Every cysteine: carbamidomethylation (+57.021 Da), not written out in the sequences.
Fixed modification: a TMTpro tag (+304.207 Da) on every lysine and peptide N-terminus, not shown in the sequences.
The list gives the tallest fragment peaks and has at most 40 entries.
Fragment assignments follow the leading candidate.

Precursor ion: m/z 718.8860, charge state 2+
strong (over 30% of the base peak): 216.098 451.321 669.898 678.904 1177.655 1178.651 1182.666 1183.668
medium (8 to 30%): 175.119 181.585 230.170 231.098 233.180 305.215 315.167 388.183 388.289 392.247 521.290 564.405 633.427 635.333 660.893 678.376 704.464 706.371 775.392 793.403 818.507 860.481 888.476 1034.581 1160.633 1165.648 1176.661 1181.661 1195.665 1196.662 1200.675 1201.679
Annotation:
451.321 y(1) +K
564.405 y(2) +L
392.247 b(1) +S
521.290 b(2) +E
635.333 b(3) +N
706.371 b(4) +A
633.427 y(3)-H3PO4
704.464 y(4)-H3PO4
818.507 y(5)-H3PO4
775.392 b(5)-H3PO4
888.476 b(6)-H3PO4
678.376 a(4)
669.898 precursor-H3PO4++
305.215 whole tag
Rank 1: SENAS(+79.97)LK
Match probability: 99%
Molecular formula: C46[13C]14H104N11[15N]4O22P | Mass error: +0.4 ppm | Bond coverage: 6 of 6 | From protein: Exported lipase 2 (PF3D7_1001600, Q8IK20) | Protein positions: 306-312 | Measured neutral mass: 1435.757 Da

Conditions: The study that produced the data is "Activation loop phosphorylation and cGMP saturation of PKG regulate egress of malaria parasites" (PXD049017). The sample derives from Plasmodium falciparum 3D7. Experimental condition: strain: 3D7; material: schizonts; treatment: compound 2 for 2 h then washout for 15 min; extract: phosphopeptides (SMOAC TiO2 and Fe-NTA), high pH reversed-phase fraction; tmt mix: PKG-GFP control, pkg T695A and pkg T695E lines (rapamycin treated), 3 biological x 2 technical replicates; fraction: 4. Peptides were produced with trypsin as the protease. Acquisition details: instrument Orbitrap Eclipse, fragmentation HCD.